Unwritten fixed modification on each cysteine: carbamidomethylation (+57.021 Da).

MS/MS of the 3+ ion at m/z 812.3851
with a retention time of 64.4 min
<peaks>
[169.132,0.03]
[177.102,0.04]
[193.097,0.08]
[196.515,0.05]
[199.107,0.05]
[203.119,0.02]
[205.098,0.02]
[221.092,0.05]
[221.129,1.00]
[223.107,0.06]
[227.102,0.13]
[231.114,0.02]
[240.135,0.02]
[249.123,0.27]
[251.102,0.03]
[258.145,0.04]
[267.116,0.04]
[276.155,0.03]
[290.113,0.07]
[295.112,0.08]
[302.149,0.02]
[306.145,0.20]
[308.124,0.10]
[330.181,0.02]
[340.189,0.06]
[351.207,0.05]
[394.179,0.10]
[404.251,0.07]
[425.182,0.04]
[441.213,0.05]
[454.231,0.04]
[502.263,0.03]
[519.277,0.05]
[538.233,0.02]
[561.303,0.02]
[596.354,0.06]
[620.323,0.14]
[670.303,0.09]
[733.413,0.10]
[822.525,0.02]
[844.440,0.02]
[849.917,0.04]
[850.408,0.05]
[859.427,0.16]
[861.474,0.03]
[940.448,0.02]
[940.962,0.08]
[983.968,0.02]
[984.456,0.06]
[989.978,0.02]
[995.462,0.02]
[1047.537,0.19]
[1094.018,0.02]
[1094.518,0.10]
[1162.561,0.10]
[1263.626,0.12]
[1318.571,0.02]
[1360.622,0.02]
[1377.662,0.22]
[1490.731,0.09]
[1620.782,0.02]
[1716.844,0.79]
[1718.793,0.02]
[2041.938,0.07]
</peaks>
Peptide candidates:
1. TFGYSYPELNTDWQITDKEK (99%)
Formula: C111H159N25O37
From protein: Tyrosinase copper-binding domain-containing protein (SMACR_07902, A0A8S8ZUY8)
Residues: 149-168
Taxon: Sordaria macrospora
Precursor neutral mass: 2434.133 Da
Order not shown by the fragments: T1-F2, P7-E8, E19-K20
Matched peaks: 276.155 y2, 404.251 y3, 519.277 y4, 620.323 y5, 733.413 y6, 861.474 y7, 1047.537 y8, 1162.561 y9, 1263.626 y10, 1377.662 y11, 1490.731 y12, 1716.844 y14, 940.448 y15^2+, 983.968 y16^2+, 1094.018 y18^2+, 249.123 b2, 306.145 b3, 258.145 y2-H2O, 302.149 y5-NH3^2+, 844.440 y7-NH3, 1360.622 y11-NH3, 849.917 y14-H2O^2+, 850.408 y14-NH3^2+, 231.114 b2-H2O, 538.233 b5-H2O, 221.129 a2, 177.102 int FG-CO, 193.097 int GY-CO, 199.107 int PE-CO, 205.098 int FG, 221.092 int GY, 223.107 int YS-CO, 227.102 int PE, 251.102 int YS, 290.113 int GYS-H2O, 308.124 int GYS, 340.189 int PEL, 454.231 int PELN, 670.303 int PELNTD

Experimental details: The material is from Sordaria macrospora. Experimental condition: strain: R19027 (wild type); genotype: wild type; genome: PRJNA391581; material: mycelium; time: 7 days; medium: BMM liquid medium; method: trypsin digestion, pH 8. The proteins were cleaved with trypsin.